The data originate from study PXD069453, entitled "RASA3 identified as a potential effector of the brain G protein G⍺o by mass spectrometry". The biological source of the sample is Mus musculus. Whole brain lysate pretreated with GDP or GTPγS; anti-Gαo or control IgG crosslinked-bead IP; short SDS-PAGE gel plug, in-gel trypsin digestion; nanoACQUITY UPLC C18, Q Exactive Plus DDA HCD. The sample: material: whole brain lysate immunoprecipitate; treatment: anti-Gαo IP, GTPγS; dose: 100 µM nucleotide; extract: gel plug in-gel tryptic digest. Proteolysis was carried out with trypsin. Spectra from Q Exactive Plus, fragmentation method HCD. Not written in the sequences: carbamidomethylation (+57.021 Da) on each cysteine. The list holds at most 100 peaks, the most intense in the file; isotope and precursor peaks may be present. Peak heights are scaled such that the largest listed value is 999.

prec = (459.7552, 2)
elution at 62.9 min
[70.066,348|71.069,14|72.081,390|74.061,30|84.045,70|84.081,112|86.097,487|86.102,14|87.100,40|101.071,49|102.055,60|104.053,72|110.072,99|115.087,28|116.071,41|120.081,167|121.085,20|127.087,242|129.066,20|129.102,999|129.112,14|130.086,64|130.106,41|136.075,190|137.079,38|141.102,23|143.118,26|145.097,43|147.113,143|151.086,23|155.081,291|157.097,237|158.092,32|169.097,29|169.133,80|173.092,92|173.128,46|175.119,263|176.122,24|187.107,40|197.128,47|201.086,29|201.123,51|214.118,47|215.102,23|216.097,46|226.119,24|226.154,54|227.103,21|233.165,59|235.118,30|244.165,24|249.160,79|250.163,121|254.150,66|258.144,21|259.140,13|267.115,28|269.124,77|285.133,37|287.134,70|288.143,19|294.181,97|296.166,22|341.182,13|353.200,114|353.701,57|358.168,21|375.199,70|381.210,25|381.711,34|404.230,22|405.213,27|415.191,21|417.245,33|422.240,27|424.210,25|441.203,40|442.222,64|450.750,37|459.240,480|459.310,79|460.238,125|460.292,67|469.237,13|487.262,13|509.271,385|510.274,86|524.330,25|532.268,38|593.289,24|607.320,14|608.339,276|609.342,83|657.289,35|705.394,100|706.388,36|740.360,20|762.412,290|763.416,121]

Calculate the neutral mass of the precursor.
First m/z − 1.00728, then × 2: 917.496 Da.

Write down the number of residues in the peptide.
A total of 9 residues.

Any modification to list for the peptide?
No, there is none to report.

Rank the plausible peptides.
GVGPVSQFK [0.99]

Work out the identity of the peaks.
y1 = 147.113, y2 = 294.181, y3 = 422.240, y4 = 509.271, y5 = 608.339, y6 = 705.394, y6(2+) = 353.200, y7 = 762.412, y7(2+) = 381.711, b2 = 157.097, b3 = 214.118, y1-NH3 = 130.086, y3-H2O = 404.230, y3-NH3 = 405.213, b7-H2O = 607.320, a2 = 129.102, precursor-H2O(2+) = 450.750, GP-CO internal = 127.087, GP internal = 155.081, VS-H2O internal = 169.097, PV-CO internal = 169.133, VS internal = 187.107, PV internal = 197.128, SQ internal = 216.097, VGP internal = 254.150, GPVS internal = 341.182, imm P = 70.066, imm V = 72.081, imm Q-NH3 = 84.045, imm K-NH3 = 84.081, imm Q = 101.071, imm F = 120.081, imm P isotope = 71.069, imm F isotope = 121.085, a2 isotope = 130.106, y6(2+) isotope = 353.701, y4 isotope = 510.274, y5 isotope = 609.342, y7 isotope = 763.416

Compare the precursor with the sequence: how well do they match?
Theoretical m/z = 459.7558, thus error = -1.3 ppm.